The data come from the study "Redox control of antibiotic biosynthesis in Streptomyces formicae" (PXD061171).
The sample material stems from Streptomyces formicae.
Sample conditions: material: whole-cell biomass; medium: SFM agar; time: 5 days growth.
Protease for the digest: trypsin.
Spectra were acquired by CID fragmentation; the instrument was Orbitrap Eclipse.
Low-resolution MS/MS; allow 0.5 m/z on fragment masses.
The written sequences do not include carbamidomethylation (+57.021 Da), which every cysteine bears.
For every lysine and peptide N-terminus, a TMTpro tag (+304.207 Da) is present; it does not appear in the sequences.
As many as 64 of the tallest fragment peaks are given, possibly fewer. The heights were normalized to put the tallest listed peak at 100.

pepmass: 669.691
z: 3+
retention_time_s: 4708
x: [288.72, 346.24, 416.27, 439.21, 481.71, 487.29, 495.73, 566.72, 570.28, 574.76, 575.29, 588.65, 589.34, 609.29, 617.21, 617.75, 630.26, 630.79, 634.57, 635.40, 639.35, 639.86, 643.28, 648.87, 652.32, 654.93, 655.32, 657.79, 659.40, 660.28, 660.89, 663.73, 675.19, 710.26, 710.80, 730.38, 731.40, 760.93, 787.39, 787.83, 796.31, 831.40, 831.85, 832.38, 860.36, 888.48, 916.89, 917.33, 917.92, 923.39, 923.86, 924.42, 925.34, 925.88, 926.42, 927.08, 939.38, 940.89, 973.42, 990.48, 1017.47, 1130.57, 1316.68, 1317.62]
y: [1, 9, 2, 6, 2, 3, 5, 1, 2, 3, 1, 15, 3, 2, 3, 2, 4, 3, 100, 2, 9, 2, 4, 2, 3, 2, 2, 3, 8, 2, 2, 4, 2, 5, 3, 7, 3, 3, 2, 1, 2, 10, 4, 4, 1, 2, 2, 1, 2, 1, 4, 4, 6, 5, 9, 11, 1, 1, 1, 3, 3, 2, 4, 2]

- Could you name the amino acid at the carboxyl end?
  Arginine, R.

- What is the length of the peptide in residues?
  Peptide length = 16 residues.

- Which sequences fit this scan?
    RDDGELWTAATAALGR | 99%

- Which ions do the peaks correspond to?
  y5 487.29; y7 659.40; y9 831.40; y10 1017.47; y13 1316.68; b3(2+) 346.24; b5(2+) 439.21; b6 990.48; b6(2+) 495.73; b8(2+) 639.35; b10(2+) 710.26; b11(2+) 760.93; b12(2+) 796.31; b13(2+) 831.85; b14(2+) 888.48; b7(2+) or y6 588.65; precursor-H2O(3+) 663.73; y7+i 660.28; y13+i 1317.62

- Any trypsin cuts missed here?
  1 found, after R1.

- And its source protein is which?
  DUF5107 domain-containing protein (KY5_6833, A0A291QJF6), residues 548 to 563.